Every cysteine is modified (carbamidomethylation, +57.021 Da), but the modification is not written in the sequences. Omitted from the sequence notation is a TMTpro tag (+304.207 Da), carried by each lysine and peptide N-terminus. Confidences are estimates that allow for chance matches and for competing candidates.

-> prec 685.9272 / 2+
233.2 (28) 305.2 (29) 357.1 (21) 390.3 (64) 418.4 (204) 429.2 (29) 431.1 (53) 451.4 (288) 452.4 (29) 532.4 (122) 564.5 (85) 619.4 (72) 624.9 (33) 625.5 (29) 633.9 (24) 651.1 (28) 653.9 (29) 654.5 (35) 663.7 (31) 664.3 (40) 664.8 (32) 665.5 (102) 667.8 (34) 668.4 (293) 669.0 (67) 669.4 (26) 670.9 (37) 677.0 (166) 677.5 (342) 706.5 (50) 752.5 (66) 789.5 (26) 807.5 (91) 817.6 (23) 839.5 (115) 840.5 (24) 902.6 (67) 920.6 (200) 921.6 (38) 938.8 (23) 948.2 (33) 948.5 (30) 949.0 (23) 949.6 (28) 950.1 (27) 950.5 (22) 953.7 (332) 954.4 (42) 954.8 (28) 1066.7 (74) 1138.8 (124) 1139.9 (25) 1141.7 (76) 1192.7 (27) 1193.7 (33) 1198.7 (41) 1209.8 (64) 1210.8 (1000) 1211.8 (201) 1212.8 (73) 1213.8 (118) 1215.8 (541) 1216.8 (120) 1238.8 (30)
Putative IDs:
- LNSSTIK - firm
PTMs: only the fixed ones
Explained intensity: 35%
Cleavages seen: 6 of 6
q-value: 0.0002
Organism: Homo sapiens
Measured neutral mass: 1369.840 Da
Residues the ladder does not order: none
Peaks accounted for:
- a1, 390.3
- b1, 418.4
- y1, 451.4
- y1 13C, 452.4
- b2, 532.4
- y2, 564.5
- b3, 619.4
- y3, 665.5
- prec-18^2, 677.0
- b4, 706.5
- y4, 752.5
- b5-18, 789.5
- b5, 807.5
- y5, 839.5
- y5 13C, 840.5
- b6-18, 902.6
- b6, 920.6
- b6 13C, 921.6
- y6, 953.7

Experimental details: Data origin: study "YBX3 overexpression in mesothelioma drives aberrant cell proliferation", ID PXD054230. Sample organism: Homo sapiens. Sample details: material: cultured cells; extract: OOPS interface (RNA-bound proteins); mixed conditions: mesothelioma patient-derived cell lines 7T, 8T, 13T and healthy primary control cells. The peptides come from proteins digested with trypsin. Spectra from Orbitrap Fusion Lumos, fragmentation method CID. Fragments were measured at unit resolution, so match them within 0.5 m/z.